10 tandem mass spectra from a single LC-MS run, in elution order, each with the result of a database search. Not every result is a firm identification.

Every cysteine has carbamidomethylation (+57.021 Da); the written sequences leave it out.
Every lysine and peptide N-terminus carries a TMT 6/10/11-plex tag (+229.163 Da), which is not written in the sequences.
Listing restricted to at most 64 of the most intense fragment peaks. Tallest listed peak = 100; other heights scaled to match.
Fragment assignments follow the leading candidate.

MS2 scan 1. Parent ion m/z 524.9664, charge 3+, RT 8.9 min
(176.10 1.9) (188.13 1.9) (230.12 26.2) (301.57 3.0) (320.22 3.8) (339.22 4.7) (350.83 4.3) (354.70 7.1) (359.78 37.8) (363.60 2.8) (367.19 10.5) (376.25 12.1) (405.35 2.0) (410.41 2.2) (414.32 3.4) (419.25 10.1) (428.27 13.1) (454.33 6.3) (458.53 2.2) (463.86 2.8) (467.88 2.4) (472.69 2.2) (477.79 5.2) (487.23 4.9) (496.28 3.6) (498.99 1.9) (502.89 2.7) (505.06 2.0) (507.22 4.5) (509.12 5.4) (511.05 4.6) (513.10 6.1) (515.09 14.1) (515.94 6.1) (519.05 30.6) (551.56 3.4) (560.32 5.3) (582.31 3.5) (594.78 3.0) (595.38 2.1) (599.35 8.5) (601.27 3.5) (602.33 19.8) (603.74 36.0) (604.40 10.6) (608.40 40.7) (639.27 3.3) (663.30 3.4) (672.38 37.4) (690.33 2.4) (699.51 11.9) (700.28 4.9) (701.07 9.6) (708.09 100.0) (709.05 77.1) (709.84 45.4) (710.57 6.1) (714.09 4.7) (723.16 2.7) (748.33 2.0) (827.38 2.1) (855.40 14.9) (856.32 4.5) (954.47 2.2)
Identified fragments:
- y1, 376.25
- y4(2+), 359.78
- y6(2+), 467.88
- y7(2+), 496.28
- y8(2+), 560.32
- y9(2+), 603.74
- b1, 367.19
- b2, 454.33
- b3, 582.31
- b4, 639.27
- b6, 855.40
- b6(2+), 428.27
- b7, 954.47
- b7(2+), 477.79
- b9(2+), 599.35
- y3-NH3, 602.33
- b6-H2O(2+), 419.25
- a1, 339.22
- p-H2O(3+), 519.05
- b6 iso1, 856.32
Best match: HSQGSEVSRK
Match confidence: confident, 99%
Molecular formula: C60[13C]8H115N19[15N]2O21
Backbone bonds with an ion: 7 of 9
Species: Mus musculus
Precursor neutral mass: 1571.877 Da

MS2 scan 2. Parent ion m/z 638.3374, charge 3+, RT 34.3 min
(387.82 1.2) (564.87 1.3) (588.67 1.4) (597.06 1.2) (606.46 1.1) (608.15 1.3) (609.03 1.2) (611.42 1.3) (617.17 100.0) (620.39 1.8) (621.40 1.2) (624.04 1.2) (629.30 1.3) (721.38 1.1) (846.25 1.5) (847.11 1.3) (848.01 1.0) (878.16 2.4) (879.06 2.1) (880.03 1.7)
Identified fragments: none made
Best match: AQYEAM(ox)AEQNRK
Match confidence: tentative, 60%
Precursor neutral mass: 1911.990 Da

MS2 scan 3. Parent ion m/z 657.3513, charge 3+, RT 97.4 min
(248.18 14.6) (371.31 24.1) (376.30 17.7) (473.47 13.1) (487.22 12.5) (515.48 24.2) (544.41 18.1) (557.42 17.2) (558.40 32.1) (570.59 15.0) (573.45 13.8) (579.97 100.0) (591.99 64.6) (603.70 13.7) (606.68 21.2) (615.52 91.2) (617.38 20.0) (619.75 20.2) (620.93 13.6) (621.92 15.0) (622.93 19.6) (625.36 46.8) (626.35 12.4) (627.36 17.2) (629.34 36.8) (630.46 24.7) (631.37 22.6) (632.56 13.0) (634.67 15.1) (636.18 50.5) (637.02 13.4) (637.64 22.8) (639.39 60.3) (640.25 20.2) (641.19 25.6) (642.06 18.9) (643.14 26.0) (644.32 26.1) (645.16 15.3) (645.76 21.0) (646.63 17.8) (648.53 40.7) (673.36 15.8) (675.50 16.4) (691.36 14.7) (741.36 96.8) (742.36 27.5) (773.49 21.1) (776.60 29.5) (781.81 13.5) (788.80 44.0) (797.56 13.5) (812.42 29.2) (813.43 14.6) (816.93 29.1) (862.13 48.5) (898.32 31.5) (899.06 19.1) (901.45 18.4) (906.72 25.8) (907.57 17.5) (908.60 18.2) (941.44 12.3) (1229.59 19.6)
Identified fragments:
- y5, 573.45
- y7, 741.36
- y7(2+), 371.31
- y8, 812.42
- y9, 941.44
- b3, 557.42
- b5, 773.49
- b6, 901.45
- b8(2+), 579.97
- b9, 1229.59
- b9(2+), 615.52
- b15(2+), 898.32
- b13-H2O(2+), 776.60
- y6 or b4, 644.32
- y7 iso1, 742.36
- y8 iso1, 813.43
Best match: LTLSEQQEAPATAEPR
Match confidence: fairly confident, 90%
Molecular formula: C81[13C]4H141N22[15N]O30
Backbone bonds with an ion: 8 of 15
Species: Mus musculus
Precursor neutral mass: 1969.032 Da

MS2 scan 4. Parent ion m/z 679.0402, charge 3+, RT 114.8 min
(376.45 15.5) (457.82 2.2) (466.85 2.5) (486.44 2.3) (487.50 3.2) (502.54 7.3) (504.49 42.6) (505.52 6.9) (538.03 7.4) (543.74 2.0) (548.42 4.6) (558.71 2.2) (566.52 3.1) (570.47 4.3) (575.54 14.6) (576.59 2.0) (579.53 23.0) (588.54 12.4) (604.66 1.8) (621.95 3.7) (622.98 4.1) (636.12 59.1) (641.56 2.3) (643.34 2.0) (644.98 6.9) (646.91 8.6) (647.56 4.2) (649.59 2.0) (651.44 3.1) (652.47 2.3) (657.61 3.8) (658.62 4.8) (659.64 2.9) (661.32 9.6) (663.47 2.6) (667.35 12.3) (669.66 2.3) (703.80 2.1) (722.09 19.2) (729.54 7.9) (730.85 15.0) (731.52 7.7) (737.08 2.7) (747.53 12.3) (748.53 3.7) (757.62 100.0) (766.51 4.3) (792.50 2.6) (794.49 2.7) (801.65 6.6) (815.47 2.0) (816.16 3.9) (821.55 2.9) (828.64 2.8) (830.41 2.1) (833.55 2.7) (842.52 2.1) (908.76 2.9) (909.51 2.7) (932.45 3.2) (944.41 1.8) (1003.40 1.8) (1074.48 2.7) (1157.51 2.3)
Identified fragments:
- y1, 376.45
- y2, 504.49
- y3, 575.54
- y5, 747.53
- b6, 833.55
- b7, 932.45
- b10(2+), 588.54
- b13(2+), 730.85
- y4-H2O, 658.62
- b6-H2O, 815.47
- b10-H2O(2+), 579.53
- b11-H2O(2+), 636.12
- b13-H2O(2+), 722.09
- b14-H2O(2+), 757.62
- y2 iso1, 505.52
- y3 iso1, 576.59
- y5 iso1, 748.53
Best match: GSEQDSVAATLATAQK
Match confidence: confident, 99%
Molecular formula: C80[13C]8H149N21[15N]2O31
Backbone bonds with an ion: 7 of 15
Species: Mus musculus
Precursor neutral mass: 2034.099 Da

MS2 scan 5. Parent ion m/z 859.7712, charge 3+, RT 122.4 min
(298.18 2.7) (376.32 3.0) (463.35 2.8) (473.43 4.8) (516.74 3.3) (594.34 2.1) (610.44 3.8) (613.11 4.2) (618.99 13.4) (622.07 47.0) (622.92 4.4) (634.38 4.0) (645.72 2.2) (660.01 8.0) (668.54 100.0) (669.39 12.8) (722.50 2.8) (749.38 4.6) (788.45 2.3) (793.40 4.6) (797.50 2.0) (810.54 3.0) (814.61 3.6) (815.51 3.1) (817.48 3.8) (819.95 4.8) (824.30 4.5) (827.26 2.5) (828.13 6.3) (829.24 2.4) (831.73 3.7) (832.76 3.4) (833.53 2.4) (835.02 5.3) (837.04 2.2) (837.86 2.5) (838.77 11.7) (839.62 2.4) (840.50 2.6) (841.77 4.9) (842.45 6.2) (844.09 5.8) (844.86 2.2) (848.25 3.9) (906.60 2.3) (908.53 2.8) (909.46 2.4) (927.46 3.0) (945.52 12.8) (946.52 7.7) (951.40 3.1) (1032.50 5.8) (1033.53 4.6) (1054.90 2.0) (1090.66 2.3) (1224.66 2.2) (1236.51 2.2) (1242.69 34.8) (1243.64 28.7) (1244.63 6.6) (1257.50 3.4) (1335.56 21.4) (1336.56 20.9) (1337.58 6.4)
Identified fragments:
- y1, 376.32
- y4, 634.38
- y5, 749.38
- y7, 945.52
- y8, 1032.50
- y8(2+), 516.74
- y10, 1242.69
- y10(2+), 622.07
- b5, 788.45
- b6, 951.40
- b9, 1236.51
- b9(2+), 618.99
- b10, 1335.56
- b10(2+), 668.54
- y7-H2O, 927.46
- y10-H2O, 1224.66
- y7 iso1, 946.52
- y8 iso1, 1033.53
- y10 iso1, 1243.64
- b10 iso1, 1336.56
Best match: EPACTYGNNVPLSPVDGSNK
Match confidence: confident, 99%
Molecular formula: C105[13C]8H179N27[15N]2O37S
Backbone bonds with an ion: 9 of 19
Species: Mus musculus
Precursor neutral mass: 2576.292 Da

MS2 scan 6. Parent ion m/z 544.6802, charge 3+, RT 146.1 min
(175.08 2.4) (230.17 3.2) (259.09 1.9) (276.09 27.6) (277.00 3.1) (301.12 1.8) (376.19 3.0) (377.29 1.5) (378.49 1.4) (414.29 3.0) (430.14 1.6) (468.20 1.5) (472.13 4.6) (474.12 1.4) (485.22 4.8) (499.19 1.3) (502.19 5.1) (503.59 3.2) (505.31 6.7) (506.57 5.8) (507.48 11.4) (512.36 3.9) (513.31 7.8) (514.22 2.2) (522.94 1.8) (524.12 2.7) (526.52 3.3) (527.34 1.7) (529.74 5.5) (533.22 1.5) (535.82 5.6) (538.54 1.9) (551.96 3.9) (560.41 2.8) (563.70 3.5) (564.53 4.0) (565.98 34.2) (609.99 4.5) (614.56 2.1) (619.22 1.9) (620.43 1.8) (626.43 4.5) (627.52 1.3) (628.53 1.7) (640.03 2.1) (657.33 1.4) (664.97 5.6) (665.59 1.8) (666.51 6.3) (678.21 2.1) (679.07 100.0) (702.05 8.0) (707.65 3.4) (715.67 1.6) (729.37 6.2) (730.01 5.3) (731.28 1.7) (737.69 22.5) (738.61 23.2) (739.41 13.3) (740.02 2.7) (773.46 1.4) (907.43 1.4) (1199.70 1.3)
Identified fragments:
- y1, 175.08
- y2, 276.09
- y4, 502.19
- y7(2+), 560.41
- y8(2+), 609.99
- y9(2+), 666.51
- b2, 414.29
- b3, 513.31
- b4, 626.43
- b5, 773.46
- b6(2+), 565.98
- b7(2+), 614.56
- b8(2+), 679.07
- b9(2+), 729.37
- b3 iso1, 514.22
- b4 iso1, 627.52
Best match: ALVLFKPETR
Match confidence: confident, 99%
Molecular formula: C71[13C]8H132N16[15N]2O18
Backbone bonds with an ion: 9 of 9
Species: Mus musculus
Precursor neutral mass: 1631.019 Da

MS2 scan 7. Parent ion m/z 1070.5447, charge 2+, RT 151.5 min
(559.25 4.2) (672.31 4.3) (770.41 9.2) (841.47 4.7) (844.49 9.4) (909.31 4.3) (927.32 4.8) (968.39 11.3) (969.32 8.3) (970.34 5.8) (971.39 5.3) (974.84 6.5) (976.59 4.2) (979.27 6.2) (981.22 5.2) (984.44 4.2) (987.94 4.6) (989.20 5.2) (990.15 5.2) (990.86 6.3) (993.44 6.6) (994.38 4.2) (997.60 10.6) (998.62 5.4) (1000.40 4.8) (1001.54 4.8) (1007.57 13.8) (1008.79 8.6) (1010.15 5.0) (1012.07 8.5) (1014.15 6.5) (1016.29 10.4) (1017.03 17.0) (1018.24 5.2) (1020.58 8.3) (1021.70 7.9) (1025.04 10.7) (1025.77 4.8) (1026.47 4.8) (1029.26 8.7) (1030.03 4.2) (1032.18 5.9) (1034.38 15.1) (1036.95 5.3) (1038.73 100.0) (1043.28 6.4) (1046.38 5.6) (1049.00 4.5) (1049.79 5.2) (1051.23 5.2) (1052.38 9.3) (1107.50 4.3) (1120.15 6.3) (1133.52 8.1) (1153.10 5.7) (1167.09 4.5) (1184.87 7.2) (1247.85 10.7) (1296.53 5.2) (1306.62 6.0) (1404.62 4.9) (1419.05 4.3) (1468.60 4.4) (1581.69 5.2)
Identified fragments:
- y10, 1133.52
- y11, 1296.53
- y13, 1468.60
- y14, 1581.69
- b3, 559.25
- b4, 672.31
- b6, 844.49
- b7, 1007.57
- b10, 1306.62
Best match: ETVITAYPSDLNM(ox)IDGR
Match confidence: fairly confident, 90%
Molecular formula: C89[13C]4H151N22[15N]O32S
Backbone bonds with an ion: 5 of 16
Species: Mus musculus
Precursor neutral mass: 2139.075 Da

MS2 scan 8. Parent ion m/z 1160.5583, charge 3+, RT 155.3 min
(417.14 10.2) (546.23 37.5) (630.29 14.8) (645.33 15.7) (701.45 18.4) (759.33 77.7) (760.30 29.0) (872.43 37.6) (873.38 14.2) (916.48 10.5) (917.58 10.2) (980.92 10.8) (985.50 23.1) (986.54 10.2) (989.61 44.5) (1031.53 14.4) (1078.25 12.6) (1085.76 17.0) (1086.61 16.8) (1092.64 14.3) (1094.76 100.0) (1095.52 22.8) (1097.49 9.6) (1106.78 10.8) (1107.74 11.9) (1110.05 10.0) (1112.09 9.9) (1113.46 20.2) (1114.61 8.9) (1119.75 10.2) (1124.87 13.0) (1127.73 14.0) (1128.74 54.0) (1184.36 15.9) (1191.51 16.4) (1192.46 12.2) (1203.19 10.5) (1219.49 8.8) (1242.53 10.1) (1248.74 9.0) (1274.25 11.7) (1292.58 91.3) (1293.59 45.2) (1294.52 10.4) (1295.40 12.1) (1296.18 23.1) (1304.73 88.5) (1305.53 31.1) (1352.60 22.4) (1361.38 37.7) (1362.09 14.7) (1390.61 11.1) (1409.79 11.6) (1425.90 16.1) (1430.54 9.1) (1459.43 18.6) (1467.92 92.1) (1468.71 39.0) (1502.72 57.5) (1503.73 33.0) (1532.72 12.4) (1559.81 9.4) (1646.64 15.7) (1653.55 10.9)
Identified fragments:
- y3, 417.14
- y4, 546.23
- y5, 645.33
- y6, 759.33
- y7, 872.43
- y8, 985.50
- y9, 1113.46
- y10, 1242.53
- y17(2+), 989.61
- y19(2+), 1094.76
- y24(2+), 1390.61
- y25(2+), 1425.90
- b4, 630.29
- b5, 701.45
- b7, 916.48
- b8, 1031.53
- b9, 1191.51
- b10, 1292.58
- b12, 1502.72
- b13, 1559.81
- b14, 1646.64
- b19(2+), 1119.75
- b22(2+), 1304.73
- b23(2+), 1361.38
- b25(2+), 1467.92
- b26(2+), 1532.72
- b28(2+), 1653.55
- y6 iso1, 760.30
- y7 iso1, 873.38
- y8 iso1, 986.54
- y9 iso1, 1114.61
- b9 iso1, 1192.46
- b10 iso1, 1293.59
- b12 iso1, 1503.73
Best match: TSLVASQDCTPLGSNM(ox)SDQEQLLNVENQR
Match confidence: confident, 99%
Molecular formula: C138[13C]4H236N41[15N]O55S2
Backbone bonds with an ion: 18 of 28
Species: Mus musculus
Precursor neutral mass: 3478.653 Da

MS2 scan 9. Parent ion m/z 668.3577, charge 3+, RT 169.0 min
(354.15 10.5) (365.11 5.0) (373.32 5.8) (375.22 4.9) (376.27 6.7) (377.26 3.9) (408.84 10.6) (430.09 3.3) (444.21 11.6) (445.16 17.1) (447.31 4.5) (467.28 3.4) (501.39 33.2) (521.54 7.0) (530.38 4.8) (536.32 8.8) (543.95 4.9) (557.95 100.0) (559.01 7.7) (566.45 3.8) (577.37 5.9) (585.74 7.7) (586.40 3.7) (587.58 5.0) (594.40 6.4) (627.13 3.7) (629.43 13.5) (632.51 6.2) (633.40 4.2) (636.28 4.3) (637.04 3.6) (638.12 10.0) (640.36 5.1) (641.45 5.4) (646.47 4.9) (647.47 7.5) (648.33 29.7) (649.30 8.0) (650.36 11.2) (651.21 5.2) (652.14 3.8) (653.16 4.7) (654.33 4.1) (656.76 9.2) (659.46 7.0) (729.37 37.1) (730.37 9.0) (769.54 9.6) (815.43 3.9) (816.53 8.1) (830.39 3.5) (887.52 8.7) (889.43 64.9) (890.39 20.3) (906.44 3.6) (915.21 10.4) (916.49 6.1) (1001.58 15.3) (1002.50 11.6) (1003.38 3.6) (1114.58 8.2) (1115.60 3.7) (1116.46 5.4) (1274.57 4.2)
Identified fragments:
- y3, 375.22
- y6, 729.37
- y7, 889.43
- y7(2+), 445.16
- y9, 1116.46
- y10(2+), 594.40
- b4, 648.33
- b6, 816.53
- b6(2+), 408.84
- b7, 887.52
- b8, 1001.58
- b9, 1114.58
- b9(2+), 557.95
- b10(2+), 638.12
- b15(2+), 915.21
- b8(2+) or b3, 501.39
- b4 iso1, 649.30
- y6 iso1, 730.37
- y7 iso1, 890.39
- b9 iso1, 1115.60
Best match: SALFPAANICPQESLR
Match confidence: confident, 99%
Molecular formula: C85[13C]4H144N23[15N]O26S
Backbone bonds with an ion: 8 of 15
Species: Mus musculus
Precursor neutral mass: 2002.051 Da

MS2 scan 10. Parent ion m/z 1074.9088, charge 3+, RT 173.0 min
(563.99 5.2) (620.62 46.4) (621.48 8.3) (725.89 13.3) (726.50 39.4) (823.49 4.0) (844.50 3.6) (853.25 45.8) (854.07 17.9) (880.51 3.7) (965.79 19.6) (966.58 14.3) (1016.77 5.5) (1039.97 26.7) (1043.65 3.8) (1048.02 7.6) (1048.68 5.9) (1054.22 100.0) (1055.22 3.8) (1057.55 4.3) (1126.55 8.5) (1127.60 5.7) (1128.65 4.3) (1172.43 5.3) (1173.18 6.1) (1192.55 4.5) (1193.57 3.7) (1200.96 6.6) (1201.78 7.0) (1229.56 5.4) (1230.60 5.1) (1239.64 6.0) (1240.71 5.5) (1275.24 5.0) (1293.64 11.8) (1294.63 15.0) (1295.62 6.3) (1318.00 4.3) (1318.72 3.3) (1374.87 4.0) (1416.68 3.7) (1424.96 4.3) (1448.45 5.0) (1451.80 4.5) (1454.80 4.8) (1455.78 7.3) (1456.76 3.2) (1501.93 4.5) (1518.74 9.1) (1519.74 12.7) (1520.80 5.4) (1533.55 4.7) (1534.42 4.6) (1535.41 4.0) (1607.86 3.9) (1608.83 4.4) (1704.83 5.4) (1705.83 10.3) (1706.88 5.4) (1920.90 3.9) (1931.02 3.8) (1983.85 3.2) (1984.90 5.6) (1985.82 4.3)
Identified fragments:
- y8, 1126.55
- y8(2+), 563.99
- y9, 1239.64
- y9(2+), 620.62
- y13, 1607.86
- y14, 1704.83
- y14(2+), 853.25
- b5, 823.49
- b6, 880.51
- b10, 1192.55
- b11, 1293.64
- b13, 1518.74
- b18, 1983.85
- b19-H2O(2+), 1039.97
- y16(2+) or y26(3+), 965.79
- y8 iso1, 1127.60
- b10 iso1, 1193.57
- y9 iso1, 1240.71
- y13 iso1, 1608.83
Best match: VM(ox)LSFGPSGATPQPPGVDLPSPSRPEK
Match confidence: fairly confident, 90%
Molecular formula: C138[13C]8H234N34[15N]2O43S
Backbone bonds with an ion: 8 of 26
Species: Mus musculus
Precursor neutral mass: 3221.705 Da

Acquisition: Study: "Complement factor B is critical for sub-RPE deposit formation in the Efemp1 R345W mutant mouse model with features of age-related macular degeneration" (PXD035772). organism=Mus musculus. Proteolysis: trypsin. For these measurements the instrument was Orbitrap Fusion Lumos and fragmentation was done by CID. Fragment tolerance: 0.5 m/z.